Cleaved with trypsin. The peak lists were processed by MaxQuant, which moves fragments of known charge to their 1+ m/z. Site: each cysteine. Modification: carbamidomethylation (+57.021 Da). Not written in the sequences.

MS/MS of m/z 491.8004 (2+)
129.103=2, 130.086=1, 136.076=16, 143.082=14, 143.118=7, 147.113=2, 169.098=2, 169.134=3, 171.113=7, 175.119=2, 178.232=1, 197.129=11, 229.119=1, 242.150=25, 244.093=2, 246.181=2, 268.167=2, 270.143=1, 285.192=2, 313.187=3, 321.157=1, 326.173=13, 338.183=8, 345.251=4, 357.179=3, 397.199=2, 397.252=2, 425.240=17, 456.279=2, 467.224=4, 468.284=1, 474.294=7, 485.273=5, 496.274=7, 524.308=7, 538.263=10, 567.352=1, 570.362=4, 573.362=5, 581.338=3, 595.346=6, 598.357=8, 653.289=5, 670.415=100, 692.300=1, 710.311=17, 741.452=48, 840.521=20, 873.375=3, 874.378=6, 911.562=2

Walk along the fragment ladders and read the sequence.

Precursor m/z = 491.8004, charge = 2+, neutral mass = 981.586 Da.

y series, C-terminal residue first, counted from water plus a proton (19.018):
y1 147.113: +128.095 = K
y2 246.181: +99.068 = V
y3 345.251: +99.070 = V
y4 474.294: +129.043 = E
y5 573.362: +99.068 = V
y6 670.415: +97.053 = P
y7 741.452: +71.037 = A
y8 840.521: +99.069 = V
y9 911.562: +71.041 = A
The whole peptide (MH+) lies 71.03 above the last y ion, matching A

b series | from N-terminus | start H+ (1.007):
b2 143.082: +142.075 = a gap consistent with A + A
b3 242.150: +99.068 = V
b4 313.187: +71.037 = A

The assignment is AAVAPVEVVK, and calculation gives its mass as 981.586 Da.

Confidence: 99%
Explained peaks:
129.103,y1-H2O
130.086,y1-NH3
143.082,b2
143.118,int AV-CO
147.113,y1
169.098,int AP
169.134,int PV-CO
171.113,int AV
197.129,int PV
229.119,int VE
242.150,b3
246.181,y2
268.167,int VAP
285.192,a4
313.187,b4
326.173,int PVE
345.251,y3
425.240,int PVEV
456.279,y9 2+
474.294,y4
524.308,int PVEVV
573.362,y5
670.415,y6
741.452,y7
840.521,y8
911.562,y9